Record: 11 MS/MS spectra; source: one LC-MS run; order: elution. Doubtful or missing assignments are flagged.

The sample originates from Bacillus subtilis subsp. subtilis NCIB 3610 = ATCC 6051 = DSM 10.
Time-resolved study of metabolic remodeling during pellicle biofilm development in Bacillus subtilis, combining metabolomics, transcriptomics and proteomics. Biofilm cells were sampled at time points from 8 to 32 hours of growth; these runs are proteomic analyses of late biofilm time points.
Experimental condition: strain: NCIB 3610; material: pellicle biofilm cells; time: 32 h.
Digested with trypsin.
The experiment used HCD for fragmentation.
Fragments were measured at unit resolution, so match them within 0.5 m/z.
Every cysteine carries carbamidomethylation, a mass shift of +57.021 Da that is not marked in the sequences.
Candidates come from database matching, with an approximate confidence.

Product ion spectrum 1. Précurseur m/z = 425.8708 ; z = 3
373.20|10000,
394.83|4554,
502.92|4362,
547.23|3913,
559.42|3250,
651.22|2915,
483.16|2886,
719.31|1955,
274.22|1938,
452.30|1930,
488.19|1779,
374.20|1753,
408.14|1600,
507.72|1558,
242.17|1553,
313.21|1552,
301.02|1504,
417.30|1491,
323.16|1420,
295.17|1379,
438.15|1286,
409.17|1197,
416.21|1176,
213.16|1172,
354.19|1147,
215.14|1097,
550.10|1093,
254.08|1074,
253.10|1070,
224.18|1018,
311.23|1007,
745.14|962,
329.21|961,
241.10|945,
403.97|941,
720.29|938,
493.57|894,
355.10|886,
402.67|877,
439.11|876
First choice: GTLTDHYDPTR (secure, 99%)
Chemical formula: C54H82N16O20 | Theoretical neutral mass: 1274.5891 Da
Annotation: b3-H2O (254.08); b6++ (313.21); y3 or b4 (373.20); y6++ or b7++ (394.83); y7++ or b8++ (452.30); y4 or b5 (488.19); y8++ (502.92); y9++ (559.42); y5 (651.22)

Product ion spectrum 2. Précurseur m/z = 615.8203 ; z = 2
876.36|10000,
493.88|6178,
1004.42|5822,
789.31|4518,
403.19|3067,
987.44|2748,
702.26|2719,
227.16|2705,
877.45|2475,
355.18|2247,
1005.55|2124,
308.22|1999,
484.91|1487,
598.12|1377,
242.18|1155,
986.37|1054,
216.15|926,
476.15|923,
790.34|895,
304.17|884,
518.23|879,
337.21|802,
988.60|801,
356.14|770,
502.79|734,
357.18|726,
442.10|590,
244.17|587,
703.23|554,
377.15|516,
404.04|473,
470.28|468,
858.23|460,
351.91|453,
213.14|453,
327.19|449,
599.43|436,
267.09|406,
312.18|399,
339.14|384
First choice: LIQSSSPDVER (secure, 99%)
Chemical formula: C51H87N15O20 | Theoretical neutral mass: 1229.6252 Da
Annotation: b2 (227.16); y2 (304.17); y5++ (308.22); a3 (327.19); b3-H2O (337.21); y6++ (351.91); b3 (355.18); b3 M+1 (356.14); y3 (403.19); y3 M+1 (404.04); b4 (442.10); y9-H2O++ (493.88); y9++ (502.79); y4 (518.23); y6 (702.26); y6 M+1 (703.23); y7 (789.31); y7 M+1 (790.34); y8-H2O (858.23); y8 (876.36); y8 M+1 (877.45); y9-H2O (986.37); y9-NH3 (987.44); y9-NH3 M+1 (988.60); y9 (1004.42); y9 M+1 (1005.55)

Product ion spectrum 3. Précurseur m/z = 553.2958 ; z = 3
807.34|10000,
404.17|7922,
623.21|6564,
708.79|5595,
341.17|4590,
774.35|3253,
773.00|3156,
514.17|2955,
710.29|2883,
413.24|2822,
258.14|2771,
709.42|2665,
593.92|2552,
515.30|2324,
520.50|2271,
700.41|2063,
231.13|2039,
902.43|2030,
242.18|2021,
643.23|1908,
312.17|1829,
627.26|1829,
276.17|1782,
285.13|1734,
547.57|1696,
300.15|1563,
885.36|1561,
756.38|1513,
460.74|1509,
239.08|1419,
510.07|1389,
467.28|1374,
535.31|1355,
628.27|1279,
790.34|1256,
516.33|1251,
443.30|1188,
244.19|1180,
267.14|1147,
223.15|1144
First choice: LKTEFHQFITHEK (secure, 99%)
Chemical formula: C77H116N20O21 | Theoretical neutral mass: 1656.8624 Da
Annotation: b2 (242.18); y2-H2O (258.14); y2 (276.17); y3 (413.24); y4 (514.17); y8++ (520.50); prec-H2O+++ (547.57); y9++ (593.92); b10++ (623.21); y5 (627.26); y11++ (708.79); b6 or b12++ (756.38); y12++ (773.00); y6 (774.35); y7-NH3 (885.36); y7 (902.43)

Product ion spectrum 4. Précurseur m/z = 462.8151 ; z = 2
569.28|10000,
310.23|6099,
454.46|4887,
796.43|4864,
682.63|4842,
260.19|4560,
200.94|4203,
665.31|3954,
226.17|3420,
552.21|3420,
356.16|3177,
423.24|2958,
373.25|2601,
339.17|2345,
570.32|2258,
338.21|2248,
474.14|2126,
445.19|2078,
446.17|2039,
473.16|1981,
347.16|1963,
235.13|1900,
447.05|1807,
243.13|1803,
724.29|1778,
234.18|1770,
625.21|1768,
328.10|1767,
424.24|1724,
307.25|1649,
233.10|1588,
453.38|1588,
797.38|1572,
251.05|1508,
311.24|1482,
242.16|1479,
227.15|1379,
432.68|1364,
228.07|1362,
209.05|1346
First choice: KNIPVILK (secure, 99%)
Chemical formula: C44H81N11O10 | Theoretical neutral mass: 923.6168 Da
Annotation: y2-H2O (242.16); b2 (243.13); y2 (260.19); a3 (328.10); b3-H2O (338.21); b3-NH3 (339.17); b3 (356.16); y3 (373.25); b5 (552.21); y5 (569.28); y5 M+1 (570.32); b6 (665.31); y6 (682.63); y7 (796.43); y7 M+1 (797.38)

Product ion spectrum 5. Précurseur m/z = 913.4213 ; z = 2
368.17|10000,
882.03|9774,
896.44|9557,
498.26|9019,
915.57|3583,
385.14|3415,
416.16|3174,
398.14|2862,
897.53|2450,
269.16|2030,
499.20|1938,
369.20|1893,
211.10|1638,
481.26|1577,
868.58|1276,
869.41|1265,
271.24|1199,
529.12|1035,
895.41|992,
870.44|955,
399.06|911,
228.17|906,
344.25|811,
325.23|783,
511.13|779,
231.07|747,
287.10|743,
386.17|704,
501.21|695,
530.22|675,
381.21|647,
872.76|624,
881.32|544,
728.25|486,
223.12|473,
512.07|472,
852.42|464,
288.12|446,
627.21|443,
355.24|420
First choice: M[Oxidation]RVNITLACTECGER (uncertain, 60%)
Annotation: y3-NH3 (344.25); b3-H2O (385.14); b8 (915.57)

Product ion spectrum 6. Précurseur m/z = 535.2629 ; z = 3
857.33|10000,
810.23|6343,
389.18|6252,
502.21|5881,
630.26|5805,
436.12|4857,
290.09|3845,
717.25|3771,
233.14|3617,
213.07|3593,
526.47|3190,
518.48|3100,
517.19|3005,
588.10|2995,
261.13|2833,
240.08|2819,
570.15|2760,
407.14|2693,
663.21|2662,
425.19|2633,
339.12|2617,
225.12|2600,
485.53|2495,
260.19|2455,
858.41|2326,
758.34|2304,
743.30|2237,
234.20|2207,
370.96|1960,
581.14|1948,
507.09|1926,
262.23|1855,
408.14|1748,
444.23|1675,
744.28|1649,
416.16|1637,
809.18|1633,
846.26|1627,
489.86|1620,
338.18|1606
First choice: HSLSYEEQQLVDR (secure, 99%)
Chemical formula: C68H106N20O25 | Theoretical neutral mass: 1602.7638 Da
Annotation: b4++ (213.07); b2 (225.12); y2 (290.09); b3 (338.18); y3 (389.18); b4-H2O (407.14); b4 (425.19); y7++ (444.23); y4 (502.21); b5-H2O (570.15); b5 (588.10); y5 (630.26); b6 (717.25); y6 (758.34); b7 (846.26)

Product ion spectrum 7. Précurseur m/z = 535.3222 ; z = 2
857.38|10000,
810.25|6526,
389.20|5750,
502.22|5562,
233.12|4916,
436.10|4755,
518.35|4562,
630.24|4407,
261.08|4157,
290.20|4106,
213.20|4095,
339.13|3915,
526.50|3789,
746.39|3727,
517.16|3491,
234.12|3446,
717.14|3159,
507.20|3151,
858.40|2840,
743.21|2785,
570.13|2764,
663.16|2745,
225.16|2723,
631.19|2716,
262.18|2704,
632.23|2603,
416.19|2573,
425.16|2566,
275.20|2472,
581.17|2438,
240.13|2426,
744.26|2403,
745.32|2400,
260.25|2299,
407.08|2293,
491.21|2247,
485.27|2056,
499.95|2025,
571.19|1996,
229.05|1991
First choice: VLNNNAALIK (probable, 90%)
Chemical formula: C47H84N14O14 | Theoretical neutral mass: 1068.6291 Da
Annotation: b2 (213.20); y2 (260.25); prec-H2O++ (526.50); y7 (743.21); b8 (810.25); y8 (857.38); y8 M+1 (858.40)

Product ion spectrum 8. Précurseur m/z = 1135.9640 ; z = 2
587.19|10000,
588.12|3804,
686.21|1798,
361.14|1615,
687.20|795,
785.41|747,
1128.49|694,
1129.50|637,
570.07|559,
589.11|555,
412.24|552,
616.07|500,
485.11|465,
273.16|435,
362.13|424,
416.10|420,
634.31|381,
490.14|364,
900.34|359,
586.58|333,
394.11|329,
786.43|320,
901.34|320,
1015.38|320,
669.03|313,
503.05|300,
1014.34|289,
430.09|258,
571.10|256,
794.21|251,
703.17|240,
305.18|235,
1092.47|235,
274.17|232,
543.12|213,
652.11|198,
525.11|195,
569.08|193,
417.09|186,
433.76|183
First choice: ESGCSMCLSMNNDVVPEGER (secure, 99%)
Chemical formula: C87H143N27O36S4 | Theoretical neutral mass: 2269.9072 Da
Annotation: y3 (361.14); y3 M+1 (362.13); b4-H2O (416.10); y4 (490.14); b5-H2O (503.05); y5 (587.19); y5 M+1 (588.12); b6 (652.11); y6 (686.21); y6 M+1 (687.20); y7 (785.41); y7 M+1 (786.43); b7-H2O (794.21); y8 (900.34); y9 (1014.34); y10 (1128.49)

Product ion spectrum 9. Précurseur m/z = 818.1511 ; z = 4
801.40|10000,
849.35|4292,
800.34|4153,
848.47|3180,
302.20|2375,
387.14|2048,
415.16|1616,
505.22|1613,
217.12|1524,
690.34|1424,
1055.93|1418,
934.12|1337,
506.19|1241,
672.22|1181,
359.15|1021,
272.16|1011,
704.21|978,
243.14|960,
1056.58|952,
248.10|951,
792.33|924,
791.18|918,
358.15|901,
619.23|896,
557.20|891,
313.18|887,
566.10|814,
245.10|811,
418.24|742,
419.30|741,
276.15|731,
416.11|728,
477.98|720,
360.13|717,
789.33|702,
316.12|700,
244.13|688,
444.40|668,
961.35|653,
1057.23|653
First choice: FQSDIVVGDAQPFGIPSAYGGPHCGFFAVTK (probable, 90%)
Chemical formula: C151H217N37O43S | Theoretical neutral mass: 3268.5652 Da
Annotation: y2 or a2 (248.10); b2 (276.15); y4 (418.24); b4 (477.98); y16+++ (566.10); b6 (690.34); y20+++ (704.21); b7 (789.33); y15++ (800.34); y16++ (848.47); b9 (961.35); y20++ (1055.93)

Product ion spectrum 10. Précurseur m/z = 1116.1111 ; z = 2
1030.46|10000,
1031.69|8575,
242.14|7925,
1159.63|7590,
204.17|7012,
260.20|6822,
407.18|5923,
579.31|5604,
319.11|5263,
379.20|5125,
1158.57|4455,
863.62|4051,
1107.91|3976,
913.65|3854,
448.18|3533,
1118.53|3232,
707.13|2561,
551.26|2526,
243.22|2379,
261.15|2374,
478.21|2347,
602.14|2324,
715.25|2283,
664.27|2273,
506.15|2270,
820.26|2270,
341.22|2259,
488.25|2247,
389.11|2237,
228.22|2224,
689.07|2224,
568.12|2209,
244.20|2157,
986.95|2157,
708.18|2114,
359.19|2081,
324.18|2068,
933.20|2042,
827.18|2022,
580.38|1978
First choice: TSAFVGGLLNIKPLLQMEDGK (secure, 99%)
Chemical formula: C100H167N25O30S | Theoretical neutral mass: 2230.2031 Da
Annotation: y2 (204.17); b3-H2O (242.14); b3 (260.20); y3 (319.11); a4 (379.20); b4-H2O (389.11); b4 (407.18); y4 (448.18); a5 (478.21); b5-H2O (488.25); b5 (506.15); y5 (579.31); y5 M+1 (580.38); b7-H2O (602.14); y6 (707.13); b8-H2O (715.25); y7 (820.26); b16++ (827.18); y16++ (863.62); y9 (1030.46); prec-NH3++ (1107.91); y10 (1158.57)

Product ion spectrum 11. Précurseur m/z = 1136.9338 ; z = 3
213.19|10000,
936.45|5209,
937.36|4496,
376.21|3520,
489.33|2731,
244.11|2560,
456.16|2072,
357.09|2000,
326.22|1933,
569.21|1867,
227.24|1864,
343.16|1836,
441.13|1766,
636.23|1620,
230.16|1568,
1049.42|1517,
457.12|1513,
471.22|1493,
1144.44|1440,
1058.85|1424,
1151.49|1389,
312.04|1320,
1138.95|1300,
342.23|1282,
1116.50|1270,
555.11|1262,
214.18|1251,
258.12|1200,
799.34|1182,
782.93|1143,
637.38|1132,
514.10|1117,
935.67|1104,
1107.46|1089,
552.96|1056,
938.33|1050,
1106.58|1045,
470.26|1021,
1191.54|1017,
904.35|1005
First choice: VLIDQVNDLLGIHLENEEVDTIGGWFLTQK (probable, 90%)
Chemical formula: C154H242N38O49 | Theoretical neutral mass: 3407.7613 Da
Annotation: b2 (213.19); y2-NH3 (258.12); b3 (326.22); y3 (376.21); b4 (441.13); y4-H2O (471.22); y4 (489.33); b5 (569.21); y5 (636.23); y8 (936.45); y9 (1049.42); y18++ (1058.85)